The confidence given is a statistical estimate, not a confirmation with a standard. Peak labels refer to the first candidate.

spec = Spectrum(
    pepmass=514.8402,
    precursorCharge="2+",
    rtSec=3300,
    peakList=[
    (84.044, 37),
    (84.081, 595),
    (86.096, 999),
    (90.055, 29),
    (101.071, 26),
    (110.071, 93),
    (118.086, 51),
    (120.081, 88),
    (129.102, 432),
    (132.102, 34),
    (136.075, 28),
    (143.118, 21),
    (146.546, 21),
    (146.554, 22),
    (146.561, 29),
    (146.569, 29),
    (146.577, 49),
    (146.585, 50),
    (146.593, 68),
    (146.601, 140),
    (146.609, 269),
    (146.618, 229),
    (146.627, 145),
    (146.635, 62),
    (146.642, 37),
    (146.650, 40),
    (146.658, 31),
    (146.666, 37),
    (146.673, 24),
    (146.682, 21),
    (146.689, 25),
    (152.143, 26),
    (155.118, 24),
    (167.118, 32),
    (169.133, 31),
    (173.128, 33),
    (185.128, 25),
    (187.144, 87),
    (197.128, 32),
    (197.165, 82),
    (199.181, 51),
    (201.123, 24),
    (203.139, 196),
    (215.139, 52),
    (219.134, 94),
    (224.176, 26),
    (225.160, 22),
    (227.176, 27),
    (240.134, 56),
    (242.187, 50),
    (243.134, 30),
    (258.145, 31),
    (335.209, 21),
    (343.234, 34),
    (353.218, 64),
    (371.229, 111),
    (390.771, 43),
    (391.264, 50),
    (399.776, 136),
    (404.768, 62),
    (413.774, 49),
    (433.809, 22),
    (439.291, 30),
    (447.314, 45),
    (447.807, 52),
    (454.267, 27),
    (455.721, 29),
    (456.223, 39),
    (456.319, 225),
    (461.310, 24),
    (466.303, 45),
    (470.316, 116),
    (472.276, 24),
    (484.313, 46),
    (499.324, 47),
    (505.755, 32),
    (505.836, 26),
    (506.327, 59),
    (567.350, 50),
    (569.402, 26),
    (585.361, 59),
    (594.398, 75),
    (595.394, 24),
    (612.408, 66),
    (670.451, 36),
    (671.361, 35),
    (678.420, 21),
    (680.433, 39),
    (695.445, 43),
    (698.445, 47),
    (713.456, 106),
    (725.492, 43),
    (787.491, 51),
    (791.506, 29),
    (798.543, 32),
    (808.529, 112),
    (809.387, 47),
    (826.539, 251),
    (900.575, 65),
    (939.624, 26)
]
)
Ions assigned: y1 +A = 90.055, y2 +L = 203.139, y7 = 787.491, y8 +L = 900.575, b2 +KL = 242.187, b3 +E = 371.229, b4 +K = 499.324, b5 +L = 612.408, b6 +T = 713.456, b7 +I = 826.539, b7++ = 413.774, b8 +L = 939.624, b8++ = 470.316, y2-H2O = 185.128, b2-H2O = 224.176, b2-NH3 = 225.160, b3-H2O = 353.218, b5-H2O = 594.398, b6-H2O = 695.445, b7-H2O = 808.529, b7-H2O++ = 404.768, b8-H2O++ = 461.310, a3 = 343.234, a7 = 798.543, parent-H2O++ = 505.836, parent-NH3++ = 506.327, internal-KLTI = 456.319, internal-EKLT = 472.276, internal-LEKL = 484.313, imm(E-H2O) = 84.044, imm(K-NH3) = 84.081, imm(L/I) = 86.096
Suggested sequence: KLEKLTILA (confidence 99%)
Elemental formula: C48H89N11O13 | Calculated monoisotopic mass: 1027.6641 Da | Precursor mass error: +1.7 ppm | Matched intensity: 49% | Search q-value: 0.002 | Protein match: Syntaxin-5 (STX5, Q13190) | Protein's organism: Homo sapiens | Measured neutral mass: 1027.666 Da

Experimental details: The sample was taken from Homo sapiens. Conditions of this sample: run type: fraction series; strain: SK-N-MC expressing HLA-A*02:01; material: cells; health: Ewing sarcoma; treatment: interferon gamma; dose: 100 IU/mL; time: 24 h; extract: HLA class I peptides (bb7.2 immunoprecipitation); fraction: 2. The peptides under study were measured in the absence of a protease digestion step. Acquisition: HCD on Orbitrap Fusion.